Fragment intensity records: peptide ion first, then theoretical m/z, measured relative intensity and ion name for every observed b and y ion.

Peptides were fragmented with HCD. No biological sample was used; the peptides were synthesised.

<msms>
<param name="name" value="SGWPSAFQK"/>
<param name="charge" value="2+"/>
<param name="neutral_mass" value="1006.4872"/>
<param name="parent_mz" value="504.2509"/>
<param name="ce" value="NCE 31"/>
<mz_values>145.061 147.113 275.171 331.140 339.184 422.240 432.224 493.277 580.309 677.362 863.441</mz_values>
<intensity_values>2 2 5 11 15 5 2 6 10 100 1</intensity_values>
<annotation>"b2" "y1" "y2" "b3" "y6^2" "y3" "y7^2" "y4" "y5" "y6" "y7"</annotation>
</msms>

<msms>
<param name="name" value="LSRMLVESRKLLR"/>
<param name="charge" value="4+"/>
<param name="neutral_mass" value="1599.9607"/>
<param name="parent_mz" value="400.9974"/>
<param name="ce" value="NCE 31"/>
<mz_values>175.119 201.123 244.636 288.203 357.224 386.761 401.287 451.283 467.622 488.265 496.633 500.817 529.382 557.359 601.349 622.879 657.390</mz_values>
<intensity_values>12 2 1 2 5 21 17 21 5 5 100 19 2 4 7 3 2</intensity_values>
<annotation>"y1" "b2" "b4^2" "y2" "b3" "y6^2" "y3" "y7^2" "y11^3" "b4" "y12^3" "y8^2" "y4" "y9^2" "b5" "y10^2" "b11^2"</annotation>
</msms>

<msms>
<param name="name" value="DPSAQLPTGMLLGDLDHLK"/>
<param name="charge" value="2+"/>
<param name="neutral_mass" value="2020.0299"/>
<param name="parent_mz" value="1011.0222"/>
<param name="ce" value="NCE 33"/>
<mz_values>147.113 213.087 260.197 300.119 371.156 397.256 499.215 512.283 612.299 625.367 705.376 740.394 761.919 797.415 910.499 953.509 998.461 1023.583 1111.545 1154.624 1211.645 1281.651 1312.693 1409.746 1522.830 1650.888</mz_values>
<intensity_values>1 7 3 14 15 12 65 6 54 15 12 4 4 19 12 5 2 10 1 4 9 4 6 100 11 2</intensity_values>
<annotation>"y1" "b2" "y2" "b3" "b4" "y3" "b5" "y4" "b6" "y5" "y13^2" "y6" "y14^2" "y7" "y8" "y18^2" "b10" "y9" "b11" "y10" "y11" "b13" "y12" "y13" "y14" "y15"</annotation>
</msms>